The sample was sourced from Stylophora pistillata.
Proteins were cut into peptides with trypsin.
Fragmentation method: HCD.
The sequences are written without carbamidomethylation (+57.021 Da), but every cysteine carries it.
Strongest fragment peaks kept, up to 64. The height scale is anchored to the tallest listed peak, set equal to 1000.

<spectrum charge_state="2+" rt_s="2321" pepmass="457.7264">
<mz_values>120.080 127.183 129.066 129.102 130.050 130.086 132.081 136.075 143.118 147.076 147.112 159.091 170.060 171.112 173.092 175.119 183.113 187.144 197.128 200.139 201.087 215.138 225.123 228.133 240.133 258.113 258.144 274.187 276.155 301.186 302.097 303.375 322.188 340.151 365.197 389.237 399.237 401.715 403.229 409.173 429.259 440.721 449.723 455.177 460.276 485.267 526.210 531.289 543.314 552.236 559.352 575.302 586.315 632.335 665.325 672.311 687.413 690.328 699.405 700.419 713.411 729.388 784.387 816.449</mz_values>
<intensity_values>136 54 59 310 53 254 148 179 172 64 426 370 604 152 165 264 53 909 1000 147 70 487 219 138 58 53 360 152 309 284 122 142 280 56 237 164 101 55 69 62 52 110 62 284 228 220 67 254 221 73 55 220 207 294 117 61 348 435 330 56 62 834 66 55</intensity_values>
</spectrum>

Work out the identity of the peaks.
a2 = 197.128; y6 = 690.328; y1 = 147.112; y2-H2O = 258.144; y1-H2O = 129.102; y2 = 276.155; b4 = 455.177; y1-NH3 = 130.086; y4 = 460.276; y5 = 575.302; b2 = 225.123; y3 = 389.237; int DDA = 302.097; b5 = 526.210; y6-H2O = 672.311; b3 = 340.151

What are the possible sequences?
[Gln->pyro-Glu]-QLDDALEK [very strong, 99%]

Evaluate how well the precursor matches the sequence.
Calculated m/z: 457.7269; error: -1.1 ppm.

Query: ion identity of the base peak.
Ion: a2. m/z: 197.128. Corresponds to the first 2 residues (QL), charge 1+, minus CO.